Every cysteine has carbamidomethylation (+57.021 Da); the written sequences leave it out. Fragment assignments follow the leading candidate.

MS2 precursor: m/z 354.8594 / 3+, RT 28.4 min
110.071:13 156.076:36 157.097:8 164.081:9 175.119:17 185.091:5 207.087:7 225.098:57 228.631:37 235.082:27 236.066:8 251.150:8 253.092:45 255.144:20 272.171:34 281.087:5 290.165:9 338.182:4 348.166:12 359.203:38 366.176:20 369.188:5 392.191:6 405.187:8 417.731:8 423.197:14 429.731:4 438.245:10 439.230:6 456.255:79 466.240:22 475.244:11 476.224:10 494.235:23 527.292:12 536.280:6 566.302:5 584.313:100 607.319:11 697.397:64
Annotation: 584.313 y6, 456.255 y4, 697.397 y7, 225.098 N(+0.98)H-CO internal, 253.092 N(+0.98)H internal, 359.203 y3, 228.631 y4^2, 272.171 y2, 466.240 y9-H2O^2, 255.144 y2-NH3, 366.176 b3, 175.119 y1, 423.197 N(+0.98)HLG internal, 110.071 Imm-H, 348.166 b3-H2O, 527.292 y5, 475.244 y9^2, 607.319 b6, 438.245 y4-H2O, 417.731 y8^2, 157.097 PS-CO internal, 251.150 HL internal, 536.280 b5, 439.230 y4-NH3, 185.091 PS internal, 566.302 y6-H2O, 338.182 a3
Leading candidate: IN(+0.98)HLGAPSPR
Confidence: 99%
Modifications: deamidation on N2
Calculated monoisotopic mass: 1061.5618 Da
Mass error: -5.1 ppm
Bond coverage: 9 of 9
Protein's organism: Homo sapiens
Precursor neutral mass: 1061.556 Da

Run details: Material from Homo sapiens was analysed. Enzymatic digestion was performed using trypsin. Fragment ions were generated by HCD.